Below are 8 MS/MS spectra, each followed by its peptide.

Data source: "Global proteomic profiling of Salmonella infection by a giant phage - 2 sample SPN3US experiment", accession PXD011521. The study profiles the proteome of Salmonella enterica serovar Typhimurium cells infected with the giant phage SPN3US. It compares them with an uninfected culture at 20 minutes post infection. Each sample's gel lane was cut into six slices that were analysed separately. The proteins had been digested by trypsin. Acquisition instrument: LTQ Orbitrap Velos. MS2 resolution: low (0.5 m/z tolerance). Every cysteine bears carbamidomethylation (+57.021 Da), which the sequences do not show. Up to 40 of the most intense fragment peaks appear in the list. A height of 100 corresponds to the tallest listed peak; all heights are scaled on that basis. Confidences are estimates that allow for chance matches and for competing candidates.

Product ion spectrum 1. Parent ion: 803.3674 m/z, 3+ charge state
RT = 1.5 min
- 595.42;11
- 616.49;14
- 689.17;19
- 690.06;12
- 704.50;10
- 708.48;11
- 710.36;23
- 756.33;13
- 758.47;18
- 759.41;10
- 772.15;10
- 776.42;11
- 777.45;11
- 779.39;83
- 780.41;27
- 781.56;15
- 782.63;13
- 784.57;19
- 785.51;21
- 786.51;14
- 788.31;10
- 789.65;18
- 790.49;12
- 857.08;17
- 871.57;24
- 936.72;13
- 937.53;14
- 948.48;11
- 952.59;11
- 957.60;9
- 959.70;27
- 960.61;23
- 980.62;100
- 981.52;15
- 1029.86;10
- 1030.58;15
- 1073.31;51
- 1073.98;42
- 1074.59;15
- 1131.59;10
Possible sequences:
1. FDSVSMYYLLHCLPGEM[+15.9949]TTK: 99%
Formula: C107H162N24O33S3 | Explained intensity: 38% | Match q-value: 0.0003 | Precursor neutral mass: 2407.080 Da | Order not fixed by the main ion series: F1-D2, S3-V4, S5-M6, H11-L13, P14-K20
Annotated peaks: [(595.42, "y(10)(2+)"), (708.48, "y(12)(2+)"), (779.39, "y(7)"), (780.41, "y(7) M+1"), (871.57, "y(14)(2+)"), (980.62, "y(16)(2+)"), (1073.31, "y(18)(2+)")]

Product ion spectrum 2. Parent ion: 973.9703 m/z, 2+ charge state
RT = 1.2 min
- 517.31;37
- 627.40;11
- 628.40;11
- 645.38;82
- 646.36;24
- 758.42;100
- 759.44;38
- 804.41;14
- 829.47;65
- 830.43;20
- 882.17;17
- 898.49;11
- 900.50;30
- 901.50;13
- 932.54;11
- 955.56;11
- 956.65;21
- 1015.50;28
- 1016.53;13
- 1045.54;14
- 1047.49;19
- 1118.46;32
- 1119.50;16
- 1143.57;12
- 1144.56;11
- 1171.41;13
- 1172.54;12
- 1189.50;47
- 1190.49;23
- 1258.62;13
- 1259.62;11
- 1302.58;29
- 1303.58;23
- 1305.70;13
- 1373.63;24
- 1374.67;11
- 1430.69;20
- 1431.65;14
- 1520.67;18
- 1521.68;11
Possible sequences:
1. ALLEFDDQDAALQNDIR: 99%
Formula: C83H131N23O31 | Explained intensity: 90% | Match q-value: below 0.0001 | Precursor neutral mass: 1945.926 Da | Order not fixed by the main ion series: A1-L2, L3-E4, N14-R17
Annotated peaks: [(517.31, "y(4)"), (627.40, "y(5)-H2O"), (628.40, "y(5)-NH3"), (645.38, "y(5)"), (646.36, "y(5) M+1"), (758.42, "y(6)"), (759.44, "y(6) M+1"), (804.41, "b(7)"), (829.47, "y(7)"), (830.43, "y(7) M+1"), (882.17, "y(15)(2+)"), (900.50, "y(8)"), (901.50, "y(8) M+1"), (932.54, "b(8)"), (1015.50, "y(9)"), (1016.53, "y(9) M+1"), (1047.49, "b(9)"), (1118.46, "b(10)"), (1119.50, "b(10) M+1"), (1143.57, "y(10)"), (1144.56, "y(10) M+1"), (1189.50, "b(11)"), (1190.49, "b(11) M+1"), (1258.62, "y(11)"), (1259.62, "y(11) M+1"), (1302.58, "b(12)"), (1303.58, "b(12) M+1"), (1373.63, "y(12)"), (1374.67, "y(12) M+1"), (1430.69, "b(13)"), (1431.65, "b(13) M+1"), (1520.67, "y(13)"), (1521.68, "y(13) M+1")]

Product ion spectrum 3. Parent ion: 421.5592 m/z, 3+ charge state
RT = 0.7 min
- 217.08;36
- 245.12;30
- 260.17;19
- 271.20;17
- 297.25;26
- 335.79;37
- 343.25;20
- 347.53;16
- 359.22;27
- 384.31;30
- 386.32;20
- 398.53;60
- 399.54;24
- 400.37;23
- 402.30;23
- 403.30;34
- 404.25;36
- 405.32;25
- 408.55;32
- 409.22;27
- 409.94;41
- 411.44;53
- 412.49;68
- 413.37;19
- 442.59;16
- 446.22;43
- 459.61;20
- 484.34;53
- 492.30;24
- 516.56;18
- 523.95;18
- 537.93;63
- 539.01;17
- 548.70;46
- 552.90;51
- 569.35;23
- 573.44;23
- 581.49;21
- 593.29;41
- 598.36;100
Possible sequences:
1. TDRPVTFGELK: 99%
Formula: C56H91N15O18 | Explained intensity: 23% | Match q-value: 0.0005 | Precursor neutral mass: 1261.656 Da | Order not fixed by the main ion series: R3-V5, G8-E9, L10-K11
Annotated peaks: [(217.08, "b(2)"), (260.17, "y(2)"), (297.25, "y(5)(2+)"), (335.79, "b(6)(2+)"), (347.53, "y(6)(2+)"), (409.22, "b(7)(2+)"), (446.22, "y(4)"), (523.95, "y(9)(2+)"), (569.35, "b(5)"), (581.49, "y(10)(2+)"), (593.29, "y(5)")]

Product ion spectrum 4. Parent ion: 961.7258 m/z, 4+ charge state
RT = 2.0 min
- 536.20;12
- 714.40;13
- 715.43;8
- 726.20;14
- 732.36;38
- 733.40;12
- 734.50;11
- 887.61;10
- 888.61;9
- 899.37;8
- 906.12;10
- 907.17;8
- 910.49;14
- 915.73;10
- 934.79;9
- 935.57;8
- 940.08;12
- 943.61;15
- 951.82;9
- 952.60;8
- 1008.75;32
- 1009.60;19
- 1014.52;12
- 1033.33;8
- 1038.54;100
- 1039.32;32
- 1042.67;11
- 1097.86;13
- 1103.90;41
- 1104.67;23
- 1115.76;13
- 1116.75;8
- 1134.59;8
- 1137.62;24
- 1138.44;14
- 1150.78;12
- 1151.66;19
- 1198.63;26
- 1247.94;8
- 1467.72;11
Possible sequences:
1. ASYITPVPGGVGPM[+15.9949]TVATLIENTLQACIEYHDPQGK: 90%
Formula: C169H267N43O55S2 | Explained intensity: 52% | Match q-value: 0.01 | Precursor neutral mass: 3842.874 Da | Order not fixed by the main ion series: A1-I4, P6-V7, P8-G10, G12-A17, T18-L19, I20-E21, N22-K36
Annotated peaks: [(536.20, "b(5)"), (714.40, "b(7)-H2O"), (732.36, "b(7)"), (733.40, "b(7) M+1"), (887.61, "y(15)(2+)"), (906.12, "b(19)-H2O(2+)"), (943.61, "b(10)"), (1008.75, "y(17)(2+)"), (1014.52, "a(11)"), (1038.54, "y(29)(3+)"), (1042.67, "b(11)"), (1103.90, "y(31)(3+)"), (1115.76, "y(19)(2+)"), (1134.59, "b(23)-H2O(2+)"), (1137.62, "y(32)(3+)")]

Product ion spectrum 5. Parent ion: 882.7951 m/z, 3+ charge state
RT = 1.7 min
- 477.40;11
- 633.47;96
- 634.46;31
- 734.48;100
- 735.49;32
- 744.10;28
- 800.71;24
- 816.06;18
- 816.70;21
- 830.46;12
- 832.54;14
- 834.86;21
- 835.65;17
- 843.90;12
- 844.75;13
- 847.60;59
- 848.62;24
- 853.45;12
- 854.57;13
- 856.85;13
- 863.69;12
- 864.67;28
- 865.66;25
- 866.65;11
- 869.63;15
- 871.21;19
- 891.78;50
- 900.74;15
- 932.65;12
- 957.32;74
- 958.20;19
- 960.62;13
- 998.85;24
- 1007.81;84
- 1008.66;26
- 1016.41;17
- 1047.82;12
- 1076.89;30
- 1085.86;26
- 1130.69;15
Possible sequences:
1. VLYTPEIAENPQMLSLLTPFQNK: 90%
Formula: C121H192N28O36S | Explained intensity: 68% | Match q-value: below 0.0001 | Precursor neutral mass: 2645.363 Da | Order not fixed by the main ion series: V1-T4, P5-E9, P11-M13, P19-K23
Annotated peaks: [(477.40, "b(4)"), (633.47, "y(5)"), (634.46, "y(5) M+1"), (734.48, "y(6)"), (735.49, "y(6) M+1"), (744.10, "b(13)(2+)"), (800.71, "b(14)(2+)"), (816.06, "y(14)(2+)"), (830.46, "y(7)-NH3"), (843.90, "b(15)(2+)"), (847.60, "y(7)"), (848.62, "y(7) M+1"), (869.63, "b(8)-H2O"), (891.78, "b(16)-H2O(2+)"), (900.74, "b(16)(2+)"), (957.32, "b(17)(2+)"), (960.62, "y(8)"), (1007.81, "b(18)(2+)"), (1047.82, "y(9)"), (1085.86, "y(19)(2+)"), (1130.69, "b(10)")]

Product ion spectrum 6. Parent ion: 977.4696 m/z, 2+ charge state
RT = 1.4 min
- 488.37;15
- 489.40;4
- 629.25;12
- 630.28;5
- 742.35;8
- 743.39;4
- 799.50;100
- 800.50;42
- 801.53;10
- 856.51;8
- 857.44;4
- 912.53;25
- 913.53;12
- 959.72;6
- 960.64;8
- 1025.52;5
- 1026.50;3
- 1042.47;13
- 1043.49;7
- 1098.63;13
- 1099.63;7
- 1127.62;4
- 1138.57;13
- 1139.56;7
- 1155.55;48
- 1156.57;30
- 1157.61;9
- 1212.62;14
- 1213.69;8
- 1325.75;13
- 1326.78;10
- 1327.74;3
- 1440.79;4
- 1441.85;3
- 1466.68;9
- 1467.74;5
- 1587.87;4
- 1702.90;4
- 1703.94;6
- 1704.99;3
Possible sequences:
1. HNDFDLNWIPVDAIER: 99%
Formula: C88H128N24O27 | Explained intensity: 91% | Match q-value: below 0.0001 | Precursor neutral mass: 1952.925 Da | Order not fixed by the main ion series: H1-N2, P10-D12, A13-R16
Annotated peaks: [(488.37, "y(4)"), (489.40, "y(4) M+1"), (629.25, "b(5)"), (630.28, "b(5) M+1"), (742.35, "b(6)"), (743.39, "b(6) M+1"), (799.50, "y(7)"), (800.50, "y(7) M+1"), (856.51, "b(7)"), (857.44, "b(7) M+1"), (912.53, "y(8)"), (913.53, "y(8) M+1"), (1025.52, "b(8)-NH3"), (1026.50, "b(8)-NH3 M+1"), (1042.47, "b(8)"), (1043.49, "b(8) M+1"), (1098.63, "y(9)"), (1099.63, "y(9) M+1"), (1127.62, "a(9)"), (1138.57, "b(9)-NH3"), (1139.56, "b(9)-NH3 M+1"), (1155.55, "b(9)"), (1156.57, "b(9) M+1"), (1212.62, "y(10)"), (1213.69, "y(10) M+1"), (1325.75, "y(11)"), (1326.78, "y(11) M+1"), (1440.79, "y(12)"), (1441.85, "y(12) M+1"), (1466.68, "b(12)"), (1467.74, "b(12) M+1"), (1587.87, "y(13)"), (1702.90, "y(14)")]

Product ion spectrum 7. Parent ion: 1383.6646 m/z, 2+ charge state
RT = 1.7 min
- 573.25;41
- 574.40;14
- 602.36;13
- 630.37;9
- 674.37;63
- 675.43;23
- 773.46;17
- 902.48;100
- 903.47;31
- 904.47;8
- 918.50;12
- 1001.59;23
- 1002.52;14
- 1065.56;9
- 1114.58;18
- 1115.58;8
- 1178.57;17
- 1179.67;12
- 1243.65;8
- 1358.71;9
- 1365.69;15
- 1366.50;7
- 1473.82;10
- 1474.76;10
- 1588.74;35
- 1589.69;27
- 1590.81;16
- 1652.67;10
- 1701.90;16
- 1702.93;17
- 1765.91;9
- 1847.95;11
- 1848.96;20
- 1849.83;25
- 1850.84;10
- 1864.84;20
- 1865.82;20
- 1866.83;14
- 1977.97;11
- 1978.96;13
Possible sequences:
1. M[+15.9949]SLEQALEFIDDDELVEVTPTSIR: 99%
Formula: C119H192N28O45S | Explained intensity: 86% | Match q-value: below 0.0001 | Precursor neutral mass: 2765.315 Da | Order not fixed by the main ion series: M1-L7, P20-R24
Annotated peaks: [(573.25, "y(5)"), (574.40, "y(5) M+1"), (674.37, "y(6)"), (675.43, "y(6) M+1"), (773.46, "y(7)"), (902.48, "y(8)"), (903.47, "y(8) M+1"), (918.50, "b(8)"), (1001.59, "y(9)"), (1002.52, "y(9) M+1"), (1065.56, "b(9)"), (1114.58, "y(10)"), (1115.58, "y(10) M+1"), (1178.57, "b(10)"), (1179.67, "b(10) M+1"), (1243.65, "y(11)"), (1358.71, "y(12)"), (1473.82, "y(13)"), (1474.76, "y(13) M+1"), (1588.74, "y(14)"), (1589.69, "y(14) M+1"), (1652.67, "b(14)"), (1701.90, "y(15)"), (1702.93, "y(15) M+1"), (1765.91, "b(15)"), (1848.96, "y(16)"), (1849.83, "y(16) M+1"), (1864.84, "b(16)"), (1865.82, "b(16) M+1"), (1977.97, "y(17)"), (1978.96, "y(17) M+1")]

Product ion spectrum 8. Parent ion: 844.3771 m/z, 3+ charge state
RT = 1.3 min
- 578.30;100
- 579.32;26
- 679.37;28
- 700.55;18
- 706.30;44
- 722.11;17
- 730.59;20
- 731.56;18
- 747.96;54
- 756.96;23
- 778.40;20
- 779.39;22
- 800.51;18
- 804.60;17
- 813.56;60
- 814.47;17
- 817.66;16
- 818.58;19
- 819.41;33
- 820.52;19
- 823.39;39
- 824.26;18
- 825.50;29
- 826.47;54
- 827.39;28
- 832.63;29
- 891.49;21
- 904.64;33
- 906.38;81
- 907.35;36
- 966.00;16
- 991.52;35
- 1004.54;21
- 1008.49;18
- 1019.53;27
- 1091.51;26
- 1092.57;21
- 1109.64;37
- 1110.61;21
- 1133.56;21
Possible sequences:
1. LVMSCMTPATDGTFISIDDEEAK: 90%
Formula: C106H171N25O40S3 | Explained intensity: 43% | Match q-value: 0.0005 | Precursor neutral mass: 2530.109 Da | Order not fixed by the main ion series: L1-T7, P8-A9, T10-F14, D18-K23
Annotated peaks: [(706.30, "y(6)"), (747.96, "b(14)-H2O(2+)"), (756.96, "b(14)(2+)"), (804.60, "b(15)-H2O(2+)"), (813.56, "b(15)(2+)"), (819.41, "y(7)"), (820.52, "y(7) M+1"), (823.39, "b(7)"), (824.26, "b(7) M+1"), (904.64, "b(17)-H2O(2+)"), (906.38, "y(8)"), (907.35, "y(8) M+1"), (991.52, "b(9)"), (1019.53, "y(9)")]